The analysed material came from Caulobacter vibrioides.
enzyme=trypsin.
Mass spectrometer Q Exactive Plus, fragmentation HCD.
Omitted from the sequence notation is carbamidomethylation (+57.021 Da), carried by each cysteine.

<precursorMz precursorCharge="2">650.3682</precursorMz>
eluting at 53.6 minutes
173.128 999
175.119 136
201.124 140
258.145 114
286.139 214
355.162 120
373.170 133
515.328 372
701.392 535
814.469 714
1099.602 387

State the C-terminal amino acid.
Residue: arginine (R).

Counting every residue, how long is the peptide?
The peptide has 13 residues.

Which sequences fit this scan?
SIDGLIADGLVAR
P(correct): 99%

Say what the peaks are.
- a2, 173.128
- y1, 175.119
- b2, 201.124
- internal-IDG, 286.139
- b4-H2O, 355.162
- b4, 373.170
- y5, 515.328
- y7, 701.392
- y8, 814.469
- y11, 1099.602